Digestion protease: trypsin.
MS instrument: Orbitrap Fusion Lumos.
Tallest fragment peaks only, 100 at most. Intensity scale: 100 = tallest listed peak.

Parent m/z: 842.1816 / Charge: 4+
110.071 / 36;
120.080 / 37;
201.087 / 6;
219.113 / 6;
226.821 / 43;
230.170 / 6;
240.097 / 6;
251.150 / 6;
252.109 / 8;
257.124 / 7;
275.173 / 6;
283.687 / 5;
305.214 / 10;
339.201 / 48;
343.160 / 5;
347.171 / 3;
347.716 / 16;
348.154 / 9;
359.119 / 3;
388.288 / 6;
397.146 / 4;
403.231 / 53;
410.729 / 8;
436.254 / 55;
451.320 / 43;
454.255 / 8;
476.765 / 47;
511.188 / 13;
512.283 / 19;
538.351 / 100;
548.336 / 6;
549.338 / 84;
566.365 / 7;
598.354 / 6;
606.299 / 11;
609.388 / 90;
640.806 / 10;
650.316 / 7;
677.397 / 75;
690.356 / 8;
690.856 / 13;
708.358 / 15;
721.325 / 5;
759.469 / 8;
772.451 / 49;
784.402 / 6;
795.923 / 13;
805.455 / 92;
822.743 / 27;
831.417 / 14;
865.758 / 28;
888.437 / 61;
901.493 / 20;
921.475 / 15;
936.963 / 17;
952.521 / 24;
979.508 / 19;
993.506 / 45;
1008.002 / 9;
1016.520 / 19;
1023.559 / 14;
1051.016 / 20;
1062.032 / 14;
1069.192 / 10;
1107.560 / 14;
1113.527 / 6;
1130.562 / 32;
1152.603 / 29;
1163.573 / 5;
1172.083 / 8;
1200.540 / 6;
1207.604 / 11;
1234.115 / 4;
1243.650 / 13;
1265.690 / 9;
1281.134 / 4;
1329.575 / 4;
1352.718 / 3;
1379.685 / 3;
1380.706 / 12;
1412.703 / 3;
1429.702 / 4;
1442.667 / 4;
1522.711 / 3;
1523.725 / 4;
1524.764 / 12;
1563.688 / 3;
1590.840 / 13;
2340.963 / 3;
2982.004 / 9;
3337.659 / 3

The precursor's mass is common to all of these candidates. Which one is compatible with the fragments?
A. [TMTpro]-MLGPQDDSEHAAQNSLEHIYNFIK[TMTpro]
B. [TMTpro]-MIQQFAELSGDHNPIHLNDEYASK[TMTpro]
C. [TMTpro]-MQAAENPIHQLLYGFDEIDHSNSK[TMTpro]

Choice B ([TMTpro]-MIQQFAELSGDHNPIHLNDEYASK[TMTpro]).

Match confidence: confident
What each peak is: {"538.35": "y2", "805.46": "b4", "609.39": "y3", "549.34": "b2", "677.40": "b3", "888.44": "b13 2+", "436.25": "b1", "772.45": "y4", "993.51": "b15 2+", "451.32": "y1", "120.08": "imm F", "110.07": "imm H", "1130.56": "y7", "1152.60": "b7", "952.52": "b5", "901.49": "y5", "1051.02": "y16 2+", "1016.52": "y6", "936.96": "b14 2+", "921.48": "y13 2+", "708.36": "b16 3+", "1062.03": "b16 2+", "1107.56": "y17 2+", "831.42": "b12 2+", "1023.56": "b6", "690.86": "y9 2+", "795.92": "y11 2+", "1243.65": "y8", "1590.84": "y11", "1380.71": "y9", "1524.76": "b11", "1207.60": "y19 2+", "305.21": "whole tag", "1265.69": "b8", "348.15": "internal-FAE", "1172.08": "y18 2+", "252.11": "internal-HN", "690.36": "internal-PIHLND", "257.12": "internal-QQ", "201.09": "internal-AE", "251.15": "internal-IH", "1113.53": "y7-NH3", "219.11": "internal-FA", "343.16": "internal-LND", "1163.57": "y18-NH3 2+", "397.15": "internal-SGDH", "1281.13": "y20 2+", "359.12": "internal-NDE", "347.17": "internal-QFA", "1352.72": "b9"}